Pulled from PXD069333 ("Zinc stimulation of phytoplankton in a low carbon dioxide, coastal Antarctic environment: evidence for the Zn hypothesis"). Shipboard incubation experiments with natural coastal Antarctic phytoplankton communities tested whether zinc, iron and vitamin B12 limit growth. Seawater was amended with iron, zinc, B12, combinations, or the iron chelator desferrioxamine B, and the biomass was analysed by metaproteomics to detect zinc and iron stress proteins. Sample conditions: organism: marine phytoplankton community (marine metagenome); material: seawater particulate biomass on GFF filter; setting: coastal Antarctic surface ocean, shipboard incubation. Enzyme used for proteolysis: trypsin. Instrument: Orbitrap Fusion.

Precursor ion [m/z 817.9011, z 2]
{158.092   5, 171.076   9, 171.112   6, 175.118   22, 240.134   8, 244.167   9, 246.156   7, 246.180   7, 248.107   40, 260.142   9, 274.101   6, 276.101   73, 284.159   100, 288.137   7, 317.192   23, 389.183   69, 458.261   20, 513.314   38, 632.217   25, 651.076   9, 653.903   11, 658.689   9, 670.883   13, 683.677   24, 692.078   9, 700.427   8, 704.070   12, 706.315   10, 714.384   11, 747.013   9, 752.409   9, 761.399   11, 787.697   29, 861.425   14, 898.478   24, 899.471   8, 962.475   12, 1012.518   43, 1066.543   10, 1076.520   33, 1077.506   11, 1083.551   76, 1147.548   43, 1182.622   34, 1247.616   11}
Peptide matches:
1. TC(pam)LVANTSNM(ox)PVAAR 0.75
What each peak is: 175.118 y1 | 246.156 y2 | 317.192 y3 | 513.314 y5 | 962.475 y9 | 1076.520 y10 | 1147.548 y11 | 276.101 b2 | 389.183 b3 | 861.425 b8 | 158.092 y1-NH3 | 898.478 y9-CH4SO | 1012.518 y10-CH4SO | 1083.551 y11-CH4SO | 1182.622 y12-CH4SO | 248.107 a2